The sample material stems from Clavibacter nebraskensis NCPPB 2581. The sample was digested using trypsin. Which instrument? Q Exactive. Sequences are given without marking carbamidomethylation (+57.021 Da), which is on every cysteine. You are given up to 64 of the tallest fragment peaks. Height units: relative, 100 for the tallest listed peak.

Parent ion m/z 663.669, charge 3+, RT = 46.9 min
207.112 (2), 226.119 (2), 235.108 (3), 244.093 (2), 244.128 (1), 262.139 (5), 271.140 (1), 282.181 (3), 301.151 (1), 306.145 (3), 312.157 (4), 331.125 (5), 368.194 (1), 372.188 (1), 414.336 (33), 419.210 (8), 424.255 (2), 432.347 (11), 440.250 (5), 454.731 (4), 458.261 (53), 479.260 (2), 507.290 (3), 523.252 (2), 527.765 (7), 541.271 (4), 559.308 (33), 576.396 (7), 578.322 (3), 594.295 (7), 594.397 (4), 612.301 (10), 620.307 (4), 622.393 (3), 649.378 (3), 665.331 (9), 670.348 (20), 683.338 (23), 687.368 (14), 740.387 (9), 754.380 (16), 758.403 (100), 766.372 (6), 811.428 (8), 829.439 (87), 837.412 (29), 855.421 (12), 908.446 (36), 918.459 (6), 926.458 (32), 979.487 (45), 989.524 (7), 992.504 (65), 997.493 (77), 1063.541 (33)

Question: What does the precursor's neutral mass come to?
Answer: 1987.985 Da, obtained as 3 × (m/z − 1.00728).

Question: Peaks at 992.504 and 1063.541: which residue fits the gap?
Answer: Gap 71.037: alanine (A), residue mass 71.037.

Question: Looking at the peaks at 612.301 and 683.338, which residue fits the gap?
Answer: With a residue mass of 71.037, alanine (A) matches the gap of 71.037.

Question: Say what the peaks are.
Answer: 262.139 = y2, 458.261 = y4, 559.308 = y5, 687.368 = y6, 758.403 = y7, 829.439 = y8, 992.504 = y9, 1063.541 = y10, 244.093 = b3, 331.125 = b4, 612.301 = b7, 683.338 = b8, 754.380 = b9, 855.421 = b10, 926.458 = b11, 997.493 = b12, 244.128 = y2-H2O, 440.250 = y4-H2O, 740.387 = y7-H2O, 811.428 = y8-H2O, 523.252 = b6-H2O, 665.331 = b8-H2O, 837.412 = b10-H2O, 908.446 = b11-H2O, 979.487 = b12-H2O, 207.112 = int. AY-CO, 235.108 = int. AY, 271.140 = int. AAQ, 282.181 = int. PLA, 301.151 = int. AQT, 306.145 = int. AAY, 312.157 = int. PVD, 372.188 = int. AAQT, 424.255 = int. PLAAA

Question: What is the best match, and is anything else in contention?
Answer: AGDSPLAAATAAYAAQTPVDK (prob. 99%)

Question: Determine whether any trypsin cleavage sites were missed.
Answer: No missed sites.

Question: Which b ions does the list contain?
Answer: b3, b4, b7, b8, b9, b10, b11 and b12.

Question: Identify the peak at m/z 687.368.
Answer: m/z 687.368 is y6: the last 6 residues (QTPVDK), charge 1+.